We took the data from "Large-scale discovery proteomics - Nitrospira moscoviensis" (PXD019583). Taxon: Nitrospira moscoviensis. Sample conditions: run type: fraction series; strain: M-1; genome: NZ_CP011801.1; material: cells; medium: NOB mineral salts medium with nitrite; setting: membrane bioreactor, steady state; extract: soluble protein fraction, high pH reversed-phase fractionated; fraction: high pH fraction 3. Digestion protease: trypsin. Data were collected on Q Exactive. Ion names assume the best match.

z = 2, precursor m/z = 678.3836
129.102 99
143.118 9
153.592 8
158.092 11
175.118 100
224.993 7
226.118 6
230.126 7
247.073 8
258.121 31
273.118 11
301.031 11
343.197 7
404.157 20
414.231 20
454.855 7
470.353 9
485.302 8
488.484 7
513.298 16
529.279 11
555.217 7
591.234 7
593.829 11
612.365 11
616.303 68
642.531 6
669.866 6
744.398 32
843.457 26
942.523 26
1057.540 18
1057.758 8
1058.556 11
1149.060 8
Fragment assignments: 175.12 y1 +R | 616.30 y6 | 744.40 y7 +K | 843.46 y8 +V | 942.52 y9 +V | 1057.54 y10 +D | 529.28 y10^2+ | 414.23 b4 | 513.30 b5 +V | 612.37 b6 +V | 158.09 y1-NH3 | 143.12 a2 | 485.30 a5 | 669.87 prec-NH3^2+ | 343.20 int(KDV)
Peptide matches:
* GLKDVVKPASGER (prob. 99%)
Elemental formula: C58H102N18O19; Theoretical neutral mass: 1354.7569 Da; Intensity explained: 56%; Bonds covered: 6 of 12; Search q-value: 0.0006; Observed mass: 1354.753 Da; Residues whose order the peaks leave open: G1-K3, P8-E12